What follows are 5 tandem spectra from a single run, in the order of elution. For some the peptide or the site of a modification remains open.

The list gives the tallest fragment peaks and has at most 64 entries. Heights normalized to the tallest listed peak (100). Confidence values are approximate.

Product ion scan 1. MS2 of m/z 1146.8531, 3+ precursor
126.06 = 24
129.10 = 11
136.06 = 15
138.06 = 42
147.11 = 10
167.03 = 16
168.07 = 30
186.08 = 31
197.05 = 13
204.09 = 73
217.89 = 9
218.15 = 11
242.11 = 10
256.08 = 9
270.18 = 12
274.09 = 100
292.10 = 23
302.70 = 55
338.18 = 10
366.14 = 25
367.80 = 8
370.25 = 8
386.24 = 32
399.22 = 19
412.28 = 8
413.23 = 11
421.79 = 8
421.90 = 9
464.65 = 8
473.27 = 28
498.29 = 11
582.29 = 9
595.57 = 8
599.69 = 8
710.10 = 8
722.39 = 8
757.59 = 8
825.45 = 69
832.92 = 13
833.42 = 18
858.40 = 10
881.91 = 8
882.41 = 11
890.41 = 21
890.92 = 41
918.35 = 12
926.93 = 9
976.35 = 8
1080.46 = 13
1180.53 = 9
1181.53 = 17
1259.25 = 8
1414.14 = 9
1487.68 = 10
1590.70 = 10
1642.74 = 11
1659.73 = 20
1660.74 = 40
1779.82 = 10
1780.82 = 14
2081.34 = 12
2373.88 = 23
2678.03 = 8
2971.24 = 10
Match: VGIVEPSSATSGDSDDAAPSGSGTLS(ph)STPPSASPAAK 50%; alternatively VGIVEPSSATSGDSDDAAPSGSGTLSS(ph)TPPSASPAAK 20%; alternatively VGIVEPSSATSGDSDDAAPSGSGTLSST(ph)PPSASPAAK 15%
The fragments leave the site open.
Protein match: Phosphofurin acidic cluster sorting protein 2 (PACS2, Q86VP3)
Location: 681-717
Labelled peaks for the first candidate:
126.06 = 24 [unknown]
129.10 = 11 [a(2)]
136.06 = 15 [unknown]
138.06 = 42 [unknown]
147.11 = 10 [y(1)]
167.03 = 16 [unknown]
168.07 = 30 [unknown]
186.08 = 31 [unknown]
197.05 = 13 [unknown]
204.09 = 73 [unknown]
217.89 = 9 [unknown]
218.15 = 11 [y(2)]
242.11 = 10 [int. PSG]
256.08 = 9 [unknown]
270.18 = 12 [b(3)]
274.09 = 100 [unknown]
292.10 = 23 [unknown]
302.70 = 55 [unknown]
338.18 = 10 [unknown]
366.14 = 25 [unknown]
367.80 = 8 [unknown]
370.25 = 8 [unknown]
386.24 = 32 [y(4)]
399.22 = 19 [int. GIVE]
412.28 = 8 [unknown]
413.23 = 11 [y(9)++]
421.79 = 8 [unknown]
421.90 = 9 [unknown]
464.65 = 8 [unknown]
473.27 = 28 [y(5)]
498.29 = 11 [b(5)]
582.29 = 9 [unknown]
595.57 = 8 [unknown]
599.69 = 8 [unknown]
710.10 = 8 [unknown]
722.39 = 8 [unknown]
757.59 = 8 [unknown]
825.45 = 69 [y(9)]
832.92 = 13 [unknown]
833.42 = 18 [unknown]
858.40 = 10 [unknown]
881.91 = 8 [y(19)-NH3++]
882.41 = 11 [y(19)-NH3++ isotope]
890.41 = 21 [y(19)++]
890.92 = 41 [y(19)++ isotope]
918.35 = 12 [unknown]
926.93 = 9 [unknown]
976.35 = 8 [unknown]
1080.46 = 13 [unknown]
1180.53 = 9 [y(12)]
1181.53 = 17 [unknown]
1259.25 = 8 [unknown]
1414.14 = 9 [unknown]
1487.68 = 10 [unknown]
1590.70 = 10 [unknown]
1642.74 = 11 [unknown]
1659.73 = 20 [b(18)]
1660.74 = 40 [b(18) isotope]
1779.82 = 10 [y(19)]
1780.82 = 14 [y(19) isotope]
2081.34 = 12 [unknown]
2373.88 = 23 [unknown]
2678.03 = 8 [unknown]
2971.24 = 10 [unknown]

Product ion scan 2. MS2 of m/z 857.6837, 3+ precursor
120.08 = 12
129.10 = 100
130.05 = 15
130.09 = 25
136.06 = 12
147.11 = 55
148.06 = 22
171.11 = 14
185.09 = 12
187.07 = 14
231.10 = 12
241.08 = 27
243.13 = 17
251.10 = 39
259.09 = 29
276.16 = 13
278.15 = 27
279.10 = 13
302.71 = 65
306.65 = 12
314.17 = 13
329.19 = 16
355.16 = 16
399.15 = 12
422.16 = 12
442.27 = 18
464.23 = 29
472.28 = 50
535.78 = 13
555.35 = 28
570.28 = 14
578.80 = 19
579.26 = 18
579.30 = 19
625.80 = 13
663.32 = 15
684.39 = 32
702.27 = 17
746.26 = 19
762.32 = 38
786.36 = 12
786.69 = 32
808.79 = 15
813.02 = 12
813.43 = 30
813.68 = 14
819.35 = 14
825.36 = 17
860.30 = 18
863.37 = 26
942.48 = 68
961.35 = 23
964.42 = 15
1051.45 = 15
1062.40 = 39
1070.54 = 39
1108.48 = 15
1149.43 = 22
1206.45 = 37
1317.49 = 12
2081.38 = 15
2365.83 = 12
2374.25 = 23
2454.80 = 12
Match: KIAELEEEQS(ph)QGSTTNS(ph)DWMK 99%
Elemental formula: C100H161N27O46P2S
Explained intensity: 60%
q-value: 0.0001
Protein match: Microtubule-associated protein 1B (MAP1B, P46821)
Location: 327-347
Labelled peaks:
120.08 = 12 [unknown]
129.10 = 100 [y(1)-H2O]
130.05 = 15 [unknown]
130.09 = 25 [y(1)-NH3]
136.06 = 12 [unknown]
147.11 = 55 [y(1)]
148.06 = 22 [unknown]
171.11 = 14 [unknown]
185.09 = 12 [unknown]
187.07 = 14 [unknown]
231.10 = 12 [int. EE-CO]
241.08 = 27 [int. EE-H2O]
243.13 = 17 [int. EL]
251.10 = 39 [unknown]
259.09 = 29 [int. EE]
276.16 = 13 [unknown]
278.15 = 27 [y(2)]
279.10 = 13 [unknown]
302.71 = 65 [unknown]
306.65 = 12 [unknown]
314.17 = 13 [int. IAE]
329.19 = 16 [unknown]
355.16 = 16 [unknown]
399.15 = 12 [unknown]
422.16 = 12 [unknown]
442.27 = 18 [b(4)]
464.23 = 29 [y(3)]
472.28 = 50 [unknown]
535.78 = 13 [b(9)++]
555.35 = 28 [b(5)]
570.28 = 14 [b(10)-H3PO4++]
578.80 = 19 [unknown]
579.26 = 18 [y(4)]
579.30 = 19 [unknown]
625.80 = 13 [unknown]
663.32 = 15 [unknown]
684.39 = 32 [b(6)]
702.27 = 17 [y(12)-H3PO4++]
746.26 = 19 [y(5)]
762.32 = 38 [y(6)-H3PO4]
786.36 = 12 [unknown]
786.69 = 32 [unknown]
808.79 = 15 [unknown]
813.02 = 12 [unknown]
813.43 = 30 [b(7)]
813.68 = 14 [unknown]
819.35 = 14 [unknown]
825.36 = 17 [unknown]
860.30 = 18 [y(6)]
863.37 = 26 [y(7)-H3PO4]
942.48 = 68 [b(8)]
961.35 = 23 [y(7)]
964.42 = 15 [y(8)-H3PO4]
1051.45 = 15 [y(9)-H3PO4]
1062.40 = 39 [y(8)]
1070.54 = 39 [b(9)]
1108.48 = 15 [y(10)-H3PO4]
1149.43 = 22 [y(9)]
1206.45 = 37 [y(10)]
1317.49 = 12 [y(11)-NH3]
2081.38 = 15 [unknown]
2365.83 = 12 [unknown]
2374.25 = 23 [unknown]
2454.80 = 12 [unknown]

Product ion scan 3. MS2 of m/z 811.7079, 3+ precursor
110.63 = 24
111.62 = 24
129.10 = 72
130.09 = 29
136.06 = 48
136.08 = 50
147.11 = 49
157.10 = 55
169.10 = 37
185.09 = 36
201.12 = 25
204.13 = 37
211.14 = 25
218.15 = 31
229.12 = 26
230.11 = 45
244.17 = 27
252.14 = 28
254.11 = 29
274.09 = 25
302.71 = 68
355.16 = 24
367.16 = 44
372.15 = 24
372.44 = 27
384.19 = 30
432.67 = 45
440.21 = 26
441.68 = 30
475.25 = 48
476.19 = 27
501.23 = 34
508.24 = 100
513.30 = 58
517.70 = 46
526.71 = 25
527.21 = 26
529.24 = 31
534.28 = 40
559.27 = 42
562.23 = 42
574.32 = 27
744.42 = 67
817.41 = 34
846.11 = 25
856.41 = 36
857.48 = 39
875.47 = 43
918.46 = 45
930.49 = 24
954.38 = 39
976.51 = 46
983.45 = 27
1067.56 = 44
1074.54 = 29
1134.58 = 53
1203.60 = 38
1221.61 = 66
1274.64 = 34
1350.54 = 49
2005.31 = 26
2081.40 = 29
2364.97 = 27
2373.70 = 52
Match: QTT(ph)APATMSTAASGTTMGLVEQAK 50%; alternatively QTTAPAT(ph)MSTAASGTTMGLVEQAK 20%; alternatively QTTAPATMS(ph)TAASGTTMGLVEQAK 10%; alternatively QTTAPATMST(ph)AASGTTMGLVEQAK 5%
The fragments leave the site open.
Protein match: Calcium/calmodulin-dependent protein kinase type II subunit beta (CAMK2B, Q13554)
Location: 319-342
Labelled peaks for the first candidate:
110.63 = 24 [unknown]
111.62 = 24 [unknown]
129.10 = 72 [y(1)-H2O]
130.09 = 29 [y(1)-NH3]
136.06 = 48 [unknown]
136.08 = 50 [unknown]
147.11 = 49 [y(1)]
157.10 = 55 [unknown]
169.10 = 37 [unknown]
185.09 = 36 [unknown]
201.12 = 25 [y(2)-NH3]
204.13 = 37 [unknown]
211.14 = 25 [unknown]
218.15 = 31 [y(2)]
229.12 = 26 [unknown]
230.11 = 45 [b(2)]
244.17 = 27 [unknown]
252.14 = 28 [unknown]
254.11 = 29 [unknown]
274.09 = 25 [unknown]
302.71 = 68 [unknown]
355.16 = 24 [unknown]
367.16 = 44 [unknown]
372.15 = 24 [unknown]
372.44 = 27 [unknown]
384.19 = 30 [b(4)-H3PO4]
432.67 = 45 [unknown]
440.21 = 26 [unknown]
441.68 = 30 [unknown]
475.25 = 48 [y(4)]
476.19 = 27 [unknown]
501.23 = 34 [unknown]
508.24 = 100 [unknown]
513.30 = 58 [unknown]
517.70 = 46 [unknown]
526.71 = 25 [unknown]
527.21 = 26 [unknown]
529.24 = 31 [unknown]
534.28 = 40 [unknown]
559.27 = 42 [unknown]
562.23 = 42 [unknown]
574.32 = 27 [y(5)]
744.42 = 67 [y(7)]
817.41 = 34 [unknown]
846.11 = 25 [unknown]
856.41 = 36 [unknown]
857.48 = 39 [unknown]
875.47 = 43 [y(8)]
918.46 = 45 [unknown]
930.49 = 24 [unknown]
954.38 = 39 [unknown]
976.51 = 46 [y(9)]
983.45 = 27 [unknown]
1067.56 = 44 [unknown]
1074.54 = 29 [unknown]
1134.58 = 53 [y(11)]
1203.60 = 38 [y(12)-H2O]
1221.61 = 66 [y(12)]
1274.64 = 34 [y(13)-H2O]
1350.54 = 49 [unknown]
2005.31 = 26 [unknown]
2081.40 = 29 [unknown]
2364.97 = 27 [unknown]
2373.70 = 52 [unknown]

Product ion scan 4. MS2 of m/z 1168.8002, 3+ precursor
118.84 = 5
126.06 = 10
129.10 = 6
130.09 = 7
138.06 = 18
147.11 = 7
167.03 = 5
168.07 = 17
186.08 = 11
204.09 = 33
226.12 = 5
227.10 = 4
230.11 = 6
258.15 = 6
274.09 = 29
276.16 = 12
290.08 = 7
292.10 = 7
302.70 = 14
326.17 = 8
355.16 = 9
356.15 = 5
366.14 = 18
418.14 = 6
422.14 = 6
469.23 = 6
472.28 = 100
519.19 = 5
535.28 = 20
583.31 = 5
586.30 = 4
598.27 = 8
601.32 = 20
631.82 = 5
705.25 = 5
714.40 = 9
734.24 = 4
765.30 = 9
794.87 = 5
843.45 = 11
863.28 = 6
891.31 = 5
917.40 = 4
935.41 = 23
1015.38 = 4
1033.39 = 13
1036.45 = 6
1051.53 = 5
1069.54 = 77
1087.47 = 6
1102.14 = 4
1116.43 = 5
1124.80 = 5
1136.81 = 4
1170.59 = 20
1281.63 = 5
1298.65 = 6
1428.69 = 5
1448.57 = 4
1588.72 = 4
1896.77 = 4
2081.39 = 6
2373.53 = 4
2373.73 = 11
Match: GPAES(ph)PDEGITTT(ph)EGEGEC(cam)EQTPEELEPVEK 65%; alternatively GPAES(ph)PDEGITT(ph)TEGEGEC(cam)EQTPEELEPVEK 25%; alternatively GPAES(ph)PDEGIT(ph)TTEGEGEC(cam)EQTPEELEPVEK 5%
The fragments leave the site open.
Protein match: Microtubule-associated protein 1B (MAP1B, P46821)
Location: 887-917
Labelled peaks for the first candidate:
118.84 = 5 [unknown]
126.06 = 10 [unknown]
129.10 = 6 [y(1)-H2O]
130.09 = 7 [y(1)-NH3]
138.06 = 18 [unknown]
147.11 = 7 [y(1)]
167.03 = 5 [unknown]
168.07 = 17 [unknown]
186.08 = 11 [unknown]
204.09 = 33 [unknown]
226.12 = 5 [b(3)]
227.10 = 4 [int. PE]
230.11 = 6 [int. QT]
258.15 = 6 [y(2)-H2O]
274.09 = 29 [unknown]
276.16 = 12 [y(2)]
290.08 = 7 [int. EC(cam)]
292.10 = 7 [unknown]
302.70 = 14 [unknown]
326.17 = 8 [int. EPV]
355.16 = 9 [b(4)]
356.15 = 5 [int. PEE]
366.14 = 18 [unknown]
418.14 = 6 [int. C(cam)EQ]
422.14 = 6 [unknown]
469.23 = 6 [int. PEEL]
472.28 = 100 [y(4)]
519.19 = 5 [int. C(cam)EQT]
535.28 = 20 [y(9)++]
583.31 = 5 [y(5)-H2O]
586.30 = 4 [unknown]
598.27 = 8 [int. PEELE]
601.32 = 20 [y(5)]
631.82 = 5 [unknown]
705.25 = 5 [unknown]
714.40 = 9 [y(6)]
734.24 = 4 [b(7)]
765.30 = 9 [b(8)-H3PO4]
794.87 = 5 [unknown]
843.45 = 11 [y(7)]
863.28 = 6 [b(8)]
891.31 = 5 [unknown]
917.40 = 4 [unknown]
935.41 = 23 [b(10)-H3PO4]
1015.38 = 4 [b(10)-H2O]
1033.39 = 13 [b(10)]
1036.45 = 6 [b(11)-H3PO4]
1051.53 = 5 [y(9)-H2O]
1069.54 = 77 [y(9)]
1087.47 = 6 [unknown]
1102.14 = 4 [unknown]
1116.43 = 5 [b(11)-H2O]
1124.80 = 5 [unknown]
1136.81 = 4 [unknown]
1170.59 = 20 [y(10)]
1281.63 = 5 [y(11)-NH3]
1298.65 = 6 [y(11)]
1428.69 = 5 [unknown]
1448.57 = 4 [unknown]
1588.72 = 4 [unknown]
1896.77 = 4 [unknown]
2081.39 = 6 [unknown]
2373.53 = 4 [unknown]
2373.73 = 11 [unknown]

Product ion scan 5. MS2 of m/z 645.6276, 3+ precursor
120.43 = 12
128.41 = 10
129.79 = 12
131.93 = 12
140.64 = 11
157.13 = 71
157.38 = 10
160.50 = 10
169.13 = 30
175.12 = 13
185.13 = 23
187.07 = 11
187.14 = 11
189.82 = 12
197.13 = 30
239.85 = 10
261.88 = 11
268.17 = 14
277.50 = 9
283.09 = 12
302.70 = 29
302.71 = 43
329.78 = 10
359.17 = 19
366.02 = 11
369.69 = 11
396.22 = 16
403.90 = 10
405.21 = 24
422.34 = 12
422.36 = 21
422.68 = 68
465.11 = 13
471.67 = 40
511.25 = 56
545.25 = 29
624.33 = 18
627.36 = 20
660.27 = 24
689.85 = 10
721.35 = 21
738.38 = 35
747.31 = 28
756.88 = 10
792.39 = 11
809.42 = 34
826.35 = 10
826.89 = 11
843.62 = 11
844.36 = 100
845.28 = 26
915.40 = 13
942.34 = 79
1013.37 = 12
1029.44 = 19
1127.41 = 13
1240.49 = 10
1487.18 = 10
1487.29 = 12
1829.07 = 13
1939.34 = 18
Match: AIPVAQDLNAPSDWDS(ph)R 99%
Elemental formula: C80H124N23O31P
Explained intensity: 58%
Protein match: Osteopontin (SPP1, P10451)
Location: 204-220
Labelled peaks:
120.43 = 12 [unknown]
128.41 = 10 [unknown]
129.79 = 12 [unknown]
131.93 = 12 [unknown]
140.64 = 11 [unknown]
157.13 = 71 [a(2)]
157.38 = 10 [unknown]
160.50 = 10 [unknown]
169.13 = 30 [int. PV-CO]
175.12 = 13 [y(1)]
185.13 = 23 [b(2)]
187.07 = 11 [unknown]
187.14 = 11 [unknown]
189.82 = 12 [unknown]
197.13 = 30 [int. PV]
239.85 = 10 [unknown]
261.88 = 11 [unknown]
268.17 = 14 [int. PVA]
277.50 = 9 [unknown]
283.09 = 12 [unknown]
302.70 = 29 [unknown]
302.71 = 43 [unknown]
329.78 = 10 [unknown]
359.17 = 19 [y(3)-H3PO4]
366.02 = 11 [unknown]
369.69 = 11 [unknown]
396.22 = 16 [int. PVAQ]
403.90 = 10 [unknown]
405.21 = 24 [unknown]
422.34 = 12 [unknown]
422.36 = 21 [unknown]
422.68 = 68 [y(7)-H3PO4++]
465.11 = 13 [unknown]
471.67 = 40 [y(7)++]
511.25 = 56 [int. PVAQD]
545.25 = 29 [y(4)-H3PO4]
624.33 = 18 [int. PVAQDL]
627.36 = 20 [unknown]
660.27 = 24 [y(5)-H3PO4]
689.85 = 10 [unknown]
721.35 = 21 [unknown]
738.38 = 35 [unknown]
747.31 = 28 [y(6)-H3PO4]
756.88 = 10 [unknown]
792.39 = 11 [unknown]
809.42 = 34 [unknown]
826.35 = 10 [unknown]
826.89 = 11 [y(15)-H3PO4++]
843.62 = 11 [unknown]
844.36 = 100 [y(7)-H3PO4]
845.28 = 26 [y(6)]
915.40 = 13 [y(8)-H3PO4]
942.34 = 79 [y(7)]
1013.37 = 12 [y(8)]
1029.44 = 19 [y(9)-H3PO4]
1127.41 = 13 [y(9)]
1240.49 = 10 [y(10)]
1487.18 = 10 [unknown]
1487.29 = 12 [unknown]
1829.07 = 13 [unknown]
1939.34 = 18 [unknown]

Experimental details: The sample comes from Homo sapiens. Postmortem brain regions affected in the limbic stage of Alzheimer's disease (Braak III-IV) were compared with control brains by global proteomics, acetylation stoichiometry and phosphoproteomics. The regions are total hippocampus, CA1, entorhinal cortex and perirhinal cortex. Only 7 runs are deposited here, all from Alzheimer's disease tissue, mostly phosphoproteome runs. Conditions of this sample: material: brain tissue, hippocampal formation; clinical group: Alzheimer's disease (Braak stage III-IV); extract: Fe(III)-IMAC phosphopeptide enrichment. Proteins were cut into peptides with trypsin. Fragmentation was carried out by HCD, with Q Exactive HF as the instrument.